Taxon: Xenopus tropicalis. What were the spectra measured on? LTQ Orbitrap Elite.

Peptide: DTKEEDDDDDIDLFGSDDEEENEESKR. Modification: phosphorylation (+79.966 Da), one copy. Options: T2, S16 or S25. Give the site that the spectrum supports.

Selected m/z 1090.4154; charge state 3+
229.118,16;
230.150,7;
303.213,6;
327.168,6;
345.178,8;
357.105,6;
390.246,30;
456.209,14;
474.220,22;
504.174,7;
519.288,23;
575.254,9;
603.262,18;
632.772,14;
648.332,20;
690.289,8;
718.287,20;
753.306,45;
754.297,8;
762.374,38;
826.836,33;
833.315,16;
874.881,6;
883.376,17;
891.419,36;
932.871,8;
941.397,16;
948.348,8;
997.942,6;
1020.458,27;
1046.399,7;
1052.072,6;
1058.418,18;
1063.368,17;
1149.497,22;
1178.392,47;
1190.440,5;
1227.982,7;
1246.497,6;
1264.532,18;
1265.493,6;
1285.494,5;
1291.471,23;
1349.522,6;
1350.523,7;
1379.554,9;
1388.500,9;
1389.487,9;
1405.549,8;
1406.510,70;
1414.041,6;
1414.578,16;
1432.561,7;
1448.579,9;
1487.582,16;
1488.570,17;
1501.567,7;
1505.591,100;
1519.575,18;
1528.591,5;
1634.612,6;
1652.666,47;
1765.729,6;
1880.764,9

The evidence from y3 at 390.246, y6 at 762.374 and y7 at 891.419 fits S16 and not S25. Ion(s) b10 at 1178.392, b11 at 1291.471 and b12 at 1406.510: match for S16, no match for T2. The location is S16: DTKEEDDDDDIDLFGS(ph)DDEEENEESKR.

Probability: 99%
Fragment ions:
y13-98 1505.591
b12 1406.510
b10 1178.392
y14-98 1652.666
y13-98^2 753.306
y6 762.374
y7 891.419
y14-98^2 826.836
y3 390.246
y8 1020.458
y4 519.288
b11 1291.471
y9 1149.497
b4 474.220
b6 718.287
y5 648.332
b5 603.262
y10 1264.532
b13 1519.575
b9 1063.368
y15-98^2 883.376
int DI 229.118
b7 833.315
b4-18 456.209
y10^2 632.772
b12-18 1388.500
b12-17 1389.487
y16-98 1880.764
y9^2 575.254
y11 1379.554
y12-98 1448.579
b3 345.178
y11^2 690.289
b8 948.348
b13-18 1501.567
int TK 230.150
b3-18 327.168
y26^3 1052.072
y2 303.213
y24-98^2 1414.041
y15-98 1765.729
y23-98^2 1349.522